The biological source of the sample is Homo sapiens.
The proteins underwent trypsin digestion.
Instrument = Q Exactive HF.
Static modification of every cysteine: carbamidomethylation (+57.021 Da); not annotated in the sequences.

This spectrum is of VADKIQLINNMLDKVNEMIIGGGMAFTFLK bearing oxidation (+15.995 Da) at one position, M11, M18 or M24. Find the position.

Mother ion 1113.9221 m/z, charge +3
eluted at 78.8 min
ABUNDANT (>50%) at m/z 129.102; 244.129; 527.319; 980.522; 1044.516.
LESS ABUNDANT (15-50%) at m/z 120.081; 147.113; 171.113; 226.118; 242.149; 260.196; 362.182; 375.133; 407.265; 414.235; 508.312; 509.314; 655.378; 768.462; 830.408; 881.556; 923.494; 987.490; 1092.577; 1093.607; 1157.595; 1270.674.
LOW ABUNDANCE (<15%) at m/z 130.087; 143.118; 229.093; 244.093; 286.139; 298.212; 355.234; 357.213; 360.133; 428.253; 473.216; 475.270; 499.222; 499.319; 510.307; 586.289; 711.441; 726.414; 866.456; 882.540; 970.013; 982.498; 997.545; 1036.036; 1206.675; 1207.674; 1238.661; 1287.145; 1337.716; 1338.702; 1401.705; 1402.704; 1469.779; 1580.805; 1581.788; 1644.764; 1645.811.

The peptide is VADKIQLINNMLDKVNEMIIGGGM[Oxidation]AFTFLK; the site is M24. The ions y10 at 1044.516, y11 at 1157.595 and y12 at 1270.674 fit M24 and not M18. Supporting ion data: y10 at 1044.516, y11 at 1157.595 and y12 at 1270.674. Fit: M24, not M11.

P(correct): 0.99
Identified fragments: 147.11 is y1 +K, 260.20 is y2 +L, 407.27 is y3 +F, 508.31 is y4 +T, 726.41 is y6 +AF, 987.49 is y9 +GGM[Oxidation], 1044.52 is y10 +G, 1157.60 is y11 +I, 1270.67 is y12 +I, 1401.71 is y13 +M, 171.11 is b2 +VA, 286.14 is b3 +D, 414.24 is b4 +K, 527.32 is b5 +I, 655.38 is b6 +Q, 768.46 is b7 +L, 881.56 is b8 +I, 970.01 is b17++, 129.10 is y1-H2O, 130.09 is y1-NH3, 923.49 is y9-CH4SO, 980.52 is y10-CH4SO, 1093.61 is y11-CH4SO, 1580.81 is y15-CH4SO, 509.31 is b5-H2O, 143.12 is a2, 499.32 is a5, 229.09 is internal-NN, 242.15 is internal-IQ, 244.09 is internal-NE, 244.13 is internal-DK, 355.23 is internal-IQL, 357.21 is internal-DKI, 360.13 is internal-NNM, 375.13 is internal-NEM, 428.25 is internal-ADKI, 473.22 is internal-INNM, 120.08 is imm(F), 1402.70 is y13 isotope